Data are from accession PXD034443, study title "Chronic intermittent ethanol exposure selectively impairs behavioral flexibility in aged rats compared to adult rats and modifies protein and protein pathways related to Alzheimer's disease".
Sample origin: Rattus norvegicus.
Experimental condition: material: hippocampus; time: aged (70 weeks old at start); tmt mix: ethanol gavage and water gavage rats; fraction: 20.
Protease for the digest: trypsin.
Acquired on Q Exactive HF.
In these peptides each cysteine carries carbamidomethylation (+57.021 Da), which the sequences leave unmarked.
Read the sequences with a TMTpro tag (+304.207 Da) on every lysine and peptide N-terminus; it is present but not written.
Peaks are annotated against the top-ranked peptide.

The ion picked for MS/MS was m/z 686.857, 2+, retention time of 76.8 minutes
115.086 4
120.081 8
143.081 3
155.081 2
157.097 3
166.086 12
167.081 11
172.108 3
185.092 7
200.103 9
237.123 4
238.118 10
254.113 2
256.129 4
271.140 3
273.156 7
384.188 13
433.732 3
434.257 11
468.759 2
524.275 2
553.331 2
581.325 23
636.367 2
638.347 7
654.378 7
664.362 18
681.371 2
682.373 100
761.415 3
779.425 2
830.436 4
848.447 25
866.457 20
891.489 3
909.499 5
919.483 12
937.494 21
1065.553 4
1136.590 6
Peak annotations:
  166.086 y1 +F
  237.123 y2 +A
  434.257 b1 +E
  581.325 b2 +F
  682.373 b3 +T
  779.425 b4 +P
  866.457 b5 +S
  937.494 b6 +A
  1065.553 b7 +Q
  1136.590 b8 +A
  664.362 b3-H2O
  761.415 b4-H2O
  848.447 b5-H2O
  919.483 b6-H2O
  553.331 a2
  654.378 a3
  909.499 a6
  115.086 internal AA-CO
  143.081 internal AA
  157.097 internal PS-CO
  167.081 internal PS-H2O
  172.108 internal AQ-CO
  185.092 internal PS
  200.103 internal AQ
  238.118 internal PSA-H2O
  256.129 internal PSA
  271.140 internal AQA
  384.188 internal PSAQ
  120.081 imm. F
Ranked matches:
#1 EFTPSAQAAF [firm, 99%]
Elemental formula: C57[13C]7H94N12[15N]2O19
Calculated monoisotopic mass: 1371.6995 Da
Explained intensity: 91%
Backbone bonds with an ion: 9 of 9
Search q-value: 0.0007
Observed mass: 1371.699 Da